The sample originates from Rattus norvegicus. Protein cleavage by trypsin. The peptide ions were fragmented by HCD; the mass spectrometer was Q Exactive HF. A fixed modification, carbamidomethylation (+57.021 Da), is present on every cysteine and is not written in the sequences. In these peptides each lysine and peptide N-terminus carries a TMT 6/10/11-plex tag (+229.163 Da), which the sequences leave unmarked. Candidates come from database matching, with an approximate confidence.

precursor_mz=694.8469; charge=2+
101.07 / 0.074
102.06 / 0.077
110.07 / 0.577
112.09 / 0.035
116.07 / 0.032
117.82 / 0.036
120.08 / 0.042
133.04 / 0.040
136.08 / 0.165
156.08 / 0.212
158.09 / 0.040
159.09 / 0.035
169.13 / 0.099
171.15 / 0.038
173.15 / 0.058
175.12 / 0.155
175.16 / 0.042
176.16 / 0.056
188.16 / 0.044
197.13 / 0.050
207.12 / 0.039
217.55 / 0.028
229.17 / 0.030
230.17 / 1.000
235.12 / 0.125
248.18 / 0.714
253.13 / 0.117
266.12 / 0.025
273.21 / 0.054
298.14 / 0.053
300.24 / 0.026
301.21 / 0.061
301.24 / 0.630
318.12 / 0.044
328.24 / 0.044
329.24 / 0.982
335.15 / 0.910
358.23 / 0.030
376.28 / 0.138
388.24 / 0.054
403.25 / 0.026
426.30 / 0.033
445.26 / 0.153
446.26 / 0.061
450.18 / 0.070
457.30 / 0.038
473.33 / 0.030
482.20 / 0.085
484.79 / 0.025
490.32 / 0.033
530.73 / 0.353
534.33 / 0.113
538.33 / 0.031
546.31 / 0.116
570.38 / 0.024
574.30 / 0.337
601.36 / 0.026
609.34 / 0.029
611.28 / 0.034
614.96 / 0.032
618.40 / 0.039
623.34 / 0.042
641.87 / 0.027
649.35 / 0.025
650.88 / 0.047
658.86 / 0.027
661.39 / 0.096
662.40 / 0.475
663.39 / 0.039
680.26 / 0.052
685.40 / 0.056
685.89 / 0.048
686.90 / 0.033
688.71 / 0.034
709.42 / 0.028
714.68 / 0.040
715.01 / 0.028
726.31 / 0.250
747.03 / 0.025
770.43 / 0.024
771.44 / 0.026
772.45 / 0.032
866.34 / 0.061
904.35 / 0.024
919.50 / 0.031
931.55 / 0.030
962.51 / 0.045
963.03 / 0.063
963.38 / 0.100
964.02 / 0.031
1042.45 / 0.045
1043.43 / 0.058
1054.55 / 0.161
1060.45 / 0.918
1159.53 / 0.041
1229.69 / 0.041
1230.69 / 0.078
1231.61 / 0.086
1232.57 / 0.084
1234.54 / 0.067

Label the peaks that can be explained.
{"230.17": "cleaved tag", "329.24": "b_1", "1060.45": "y_8", "335.15": "y_2", "301.24": "a_1", "530.73": "y_8(2+)", "726.31": "internal PPWTED", "1054.55": "b_7", "175.12": "y_1", "482.20": "y_7(2+)", "102.06": "E immonium", "450.18": "y_3", "866.34": "y_6", "1043.43": "y_8-NH3", "1042.45": "y_8-H2O", "318.12": "y_2-NH3", "133.04": "C(cam) immonium", "158.09": "y_1-NH3", "112.09": "R-NH3 immonium", "159.09": "W immonium", "611.28": "internal PPWTE", "426.30": "b_2", "709.42": "b_4"}

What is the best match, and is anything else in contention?
VPPWTEDCR
Estimated confidence: 99%